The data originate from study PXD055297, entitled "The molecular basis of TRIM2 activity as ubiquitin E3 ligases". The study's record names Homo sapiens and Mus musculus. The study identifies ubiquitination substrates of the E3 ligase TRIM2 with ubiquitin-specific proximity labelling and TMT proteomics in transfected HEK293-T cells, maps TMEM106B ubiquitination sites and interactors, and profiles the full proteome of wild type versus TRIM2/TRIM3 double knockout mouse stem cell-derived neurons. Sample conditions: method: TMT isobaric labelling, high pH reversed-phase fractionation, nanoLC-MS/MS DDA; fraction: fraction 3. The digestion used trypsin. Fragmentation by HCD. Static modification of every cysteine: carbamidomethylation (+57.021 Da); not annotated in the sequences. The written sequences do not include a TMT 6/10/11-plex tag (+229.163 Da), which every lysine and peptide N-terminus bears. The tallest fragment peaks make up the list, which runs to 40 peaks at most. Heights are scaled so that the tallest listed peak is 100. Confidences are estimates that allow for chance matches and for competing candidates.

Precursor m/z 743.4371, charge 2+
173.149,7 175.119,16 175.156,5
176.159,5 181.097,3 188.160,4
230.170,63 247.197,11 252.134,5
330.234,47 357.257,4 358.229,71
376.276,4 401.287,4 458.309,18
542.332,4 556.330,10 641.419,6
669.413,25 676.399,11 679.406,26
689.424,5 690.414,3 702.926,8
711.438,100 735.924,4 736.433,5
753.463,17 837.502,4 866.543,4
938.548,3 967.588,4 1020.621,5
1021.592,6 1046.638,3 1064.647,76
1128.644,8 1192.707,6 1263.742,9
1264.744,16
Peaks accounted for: y1 +R 175.119; y3 +LI 401.287; y10 1128.644; b1 +Q 358.229; b3 +PT 556.330; b4 +L 669.413; b6 +PA 837.502; b7 +T 938.548; y7-CH4SO 753.463; y8-CH4SO 866.543; y9-CH4SO 967.588; y10-CH4SO 1064.647; b8-CH4SO 1021.592; a1 330.234; a4 641.419; precursor-CH4SO 2+ 711.438; whole tag 230.170
Assignment: QPTLPATM(ox)LIR
Confidence: confident
Lower-ranked matches: none found
Molecular formula: C63[13C]4H117N16[15N]O18S
Error: +0.6 ppm
Share of listed intensity explained: 73%
Cleavages seen: 7 of 10
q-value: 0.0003
From protein: Nuclear pore complex protein Nup50 (Nup50, Q9JIH2)
Location: 436-446
Species: Mus musculus
Observed mass: 1484.860 Da
Stretches of unproven order: P2-T3, P5-A6